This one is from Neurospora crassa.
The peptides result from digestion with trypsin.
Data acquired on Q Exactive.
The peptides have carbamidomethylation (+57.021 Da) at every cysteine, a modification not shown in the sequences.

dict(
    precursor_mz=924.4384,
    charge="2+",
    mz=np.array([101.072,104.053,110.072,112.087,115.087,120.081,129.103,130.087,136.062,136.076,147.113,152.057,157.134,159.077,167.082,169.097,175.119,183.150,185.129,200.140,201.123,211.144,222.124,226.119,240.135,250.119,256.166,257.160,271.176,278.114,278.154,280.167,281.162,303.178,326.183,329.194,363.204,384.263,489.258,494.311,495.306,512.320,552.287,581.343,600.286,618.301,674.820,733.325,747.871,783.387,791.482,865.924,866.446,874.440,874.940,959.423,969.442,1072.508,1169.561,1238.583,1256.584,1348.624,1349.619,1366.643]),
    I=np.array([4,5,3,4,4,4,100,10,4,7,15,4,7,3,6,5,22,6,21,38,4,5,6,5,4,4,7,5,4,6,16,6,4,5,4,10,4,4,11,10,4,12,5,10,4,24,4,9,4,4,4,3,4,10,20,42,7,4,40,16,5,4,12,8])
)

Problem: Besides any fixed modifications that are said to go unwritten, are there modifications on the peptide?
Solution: Yes, it carries phosphorylation on S6.

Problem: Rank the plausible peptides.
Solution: LAAKQS(+79.97)PLPEDEWQR - near certain

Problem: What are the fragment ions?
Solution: {"101.072": "imm. Q", "112.087": "imm. R-NH3", "157.134": "a2", "175.119": "y1", "183.150": "int. PL-CO", "185.129": "b2", "200.140": "int. AK", "211.144": "int. PL", "256.166": "b3", "257.160": "int. KQ", "271.176": "int. AAK", "303.178": "y2", "384.263": "b4", "489.258": "y3", "494.311": "b5-H2O", "512.320": "b5", "581.343": "b6-H3PO4", "600.286": "y4-H2O", "618.301": "y4", "733.325": "y5", "747.871": "y12-H3PO4++", "783.387": "y13-H3PO4++", "791.482": "b8-H3PO4", "959.423": "y7", "1072.508": "y8", "1169.561": "y9", "1238.583": "y10-H3PO4", "1366.643": "y11-H3PO4"}

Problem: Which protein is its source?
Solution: Eukaryotic translation initiation factor 3 subunit H (eif3h, Q7S9Y9), residues 297 to 311.

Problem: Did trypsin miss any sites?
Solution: Count: 1. Location: after K4.

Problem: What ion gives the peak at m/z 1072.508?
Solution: m/z 1072.508 is y8: the last 8 residues (LPEDEWQR), charge 1+.

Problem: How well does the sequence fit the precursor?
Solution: Error +0.4 ppm vs. calculated m/z 924.4380.